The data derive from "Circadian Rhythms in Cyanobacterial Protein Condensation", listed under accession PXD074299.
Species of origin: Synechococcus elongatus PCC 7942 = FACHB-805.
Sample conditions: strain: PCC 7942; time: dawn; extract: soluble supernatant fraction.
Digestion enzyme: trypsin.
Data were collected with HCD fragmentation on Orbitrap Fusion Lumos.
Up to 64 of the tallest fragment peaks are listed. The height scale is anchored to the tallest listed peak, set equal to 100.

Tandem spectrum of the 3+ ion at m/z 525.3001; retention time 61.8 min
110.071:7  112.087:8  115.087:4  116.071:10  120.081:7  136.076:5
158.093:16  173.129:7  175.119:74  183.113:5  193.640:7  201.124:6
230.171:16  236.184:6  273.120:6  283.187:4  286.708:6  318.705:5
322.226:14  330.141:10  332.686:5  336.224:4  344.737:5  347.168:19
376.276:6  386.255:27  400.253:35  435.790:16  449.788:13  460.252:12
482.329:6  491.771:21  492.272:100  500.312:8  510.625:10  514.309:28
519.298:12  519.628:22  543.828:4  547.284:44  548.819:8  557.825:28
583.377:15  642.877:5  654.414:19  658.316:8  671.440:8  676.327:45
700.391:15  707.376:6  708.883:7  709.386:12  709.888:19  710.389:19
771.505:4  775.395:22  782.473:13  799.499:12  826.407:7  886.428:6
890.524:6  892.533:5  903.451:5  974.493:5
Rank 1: [+229.1629]-RLTAQVESLGDR, 0.99
Mods: a TMT 6/10/11-plex tag on the N-terminus | Molecular formula: C63[13C]4H117N20[15N]O22 | Intensity explained: 62% | Backbone bonds with an ion: 10 of 11 | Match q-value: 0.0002 | Protein: DNA protection during starvation protein (dps, Q55024) | Organism: Synechococcus elongatus | Order not shown by the fragments: L2-T3
Annotated peaks:
110.071:7(?)  112.087:8(imm. R-17)  115.087:4(?)  116.071:10(?)  120.081:7(?)  136.076:5(?)
158.093:16(y1-17)  173.129:7(int. SL-28)  175.119:74(y1)  183.113:5(int. SL-18)  193.640:7(b1(2+))  201.124:6(int. SL)
230.171:16(intact tag)  236.184:6(?)  273.120:6(y2-17)  283.187:4(?)  286.708:6(?)  318.705:5(?)
322.226:14(?)  330.141:10(y3-17)  332.686:5(?)  336.224:4(b4(2+))  344.737:5(?)  347.168:19(y3)
376.276:6(?)  386.255:27(?)  400.253:35(b5(2+))  435.790:16(?)  449.788:13(b6(2+))  460.252:12(y4)
482.329:6(b2-17)  491.771:21(?)  492.272:100(?)  500.312:8(?)  510.625:10(?)  514.309:28(b7(2+))
519.298:12(p-18(3+))  519.628:22(p-17(3+))  543.828:4(?)  547.284:44(y5)  548.819:8(b8-18(2+))  557.825:28(b8(2+))
583.377:15(b3-17)  642.877:5(b10(2+))  654.414:19(b4-17)  658.316:8(y6-18)  671.440:8(b4)  676.327:45(y6)
700.391:15(b11(2+))  707.376:6(?)  708.883:7(?)  709.386:12(?)  709.888:19(?)  710.389:19(?)
771.505:4(a5)  775.395:22(y7)  782.473:13(b5-17)  799.499:12(b5)  826.407:7(?)  886.428:6(y8-17)
890.524:6(?)  892.533:5(?)  903.451:5(y8)  974.493:5(y9)